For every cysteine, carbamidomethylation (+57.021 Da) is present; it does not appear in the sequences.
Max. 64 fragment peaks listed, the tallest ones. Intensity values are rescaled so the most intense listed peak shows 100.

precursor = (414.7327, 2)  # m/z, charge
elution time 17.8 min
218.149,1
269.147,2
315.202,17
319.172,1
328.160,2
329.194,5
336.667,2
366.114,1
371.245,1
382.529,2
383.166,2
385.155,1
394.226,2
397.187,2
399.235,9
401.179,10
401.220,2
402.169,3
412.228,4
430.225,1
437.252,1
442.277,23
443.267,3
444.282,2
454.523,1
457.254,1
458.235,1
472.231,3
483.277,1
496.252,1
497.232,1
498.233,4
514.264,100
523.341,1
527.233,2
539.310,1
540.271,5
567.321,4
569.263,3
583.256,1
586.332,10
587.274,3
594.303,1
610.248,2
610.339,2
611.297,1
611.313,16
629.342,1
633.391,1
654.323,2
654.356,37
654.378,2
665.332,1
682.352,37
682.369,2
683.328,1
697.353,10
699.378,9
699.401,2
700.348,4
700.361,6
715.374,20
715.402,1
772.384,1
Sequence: IERDPAK - near certain, 99%
Formula: C35H61N11O12; Monoisotopic mass: 827.4501 Da; Precursor error: +0.9 ppm; Intensity explained: 66%; Cleavage: one end was not made by the enzyme; Order taken from the database: none
Peak labels:
* 514.26 = b_4+
* 682.35 = b_6+
* 654.36 = a_6+
* 715.37 = y_6+
* 315.20 = y_3+
* 611.31 = b_5+
* 401.18 = int(ERD)
* 586.33 = y_5+
* 399.24 = b_3+
* 498.23 = int(ERDP)
* 383.17 = int(ERD-H2O)
* 430.23 = y_4+
* 218.15 = y_2+
* 665.33 = b_6-NH3+
* 497.23 = b_4-NH3+
* 496.25 = b_4-H2O+

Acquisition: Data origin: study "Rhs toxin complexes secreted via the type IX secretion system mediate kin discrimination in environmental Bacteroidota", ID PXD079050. The sample was sourced from Chryseobacterium nematophagum. Sample conditions: material: culture supernatant (secreted proteins); genotype: wild type; time: overnight culture; extract: TCA precipitation. The protein sample was treated with trypsin for digestion. The measurements were made on timsTOF HT.